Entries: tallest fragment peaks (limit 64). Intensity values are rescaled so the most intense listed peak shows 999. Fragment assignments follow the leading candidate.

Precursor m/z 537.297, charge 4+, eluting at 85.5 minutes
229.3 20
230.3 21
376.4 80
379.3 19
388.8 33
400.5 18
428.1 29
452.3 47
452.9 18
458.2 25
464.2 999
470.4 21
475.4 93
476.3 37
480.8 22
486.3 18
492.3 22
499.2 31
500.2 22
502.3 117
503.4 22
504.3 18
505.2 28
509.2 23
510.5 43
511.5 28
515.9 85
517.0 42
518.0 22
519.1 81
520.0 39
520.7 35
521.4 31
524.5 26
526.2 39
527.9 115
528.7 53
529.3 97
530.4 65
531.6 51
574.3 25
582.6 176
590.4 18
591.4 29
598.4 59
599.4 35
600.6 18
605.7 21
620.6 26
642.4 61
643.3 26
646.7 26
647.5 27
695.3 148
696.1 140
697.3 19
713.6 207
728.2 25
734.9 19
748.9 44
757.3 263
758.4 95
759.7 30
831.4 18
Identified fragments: 376.4 y1+ | 582.6 y8++ | 695.3 y10++ | 464.2 y10+++ | 502.3 y11+++ | 529.3 b3+ | 642.4 b4+ | 757.3 b5+ | 643.3 b4+ 13C | 758.4 b5+ 13C
What it could be:
1) [+229.1629]-GLELDPEGSLHHQQK[+229.1629] (confidence 0.99)
Modified residues: a TMT 6/10/11-plex tag on the N-terminus and a TMT 6/10/11-plex tag on K15 | Cleavages seen: 5 of 14 | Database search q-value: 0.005 | From protein: Integrin alpha-5 (ITGA5, P08648) | Organism: Homo sapiens | Neutral mass: 2145.159 Da | Residues the ladder does not order: G1-E3, P6-E7, G8-Q14

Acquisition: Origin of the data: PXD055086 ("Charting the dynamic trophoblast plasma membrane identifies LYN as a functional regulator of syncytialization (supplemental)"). Species sampled: Homo sapiens. Sample details: extract: streptavidin enrichment of proximity-biotinylated plasma membrane proteins. Proteins were digested with trypsin. Mass spectrometer Orbitrap Fusion Lumos, fragmentation CID. Fragment m/z values are accurate only to about 0.5.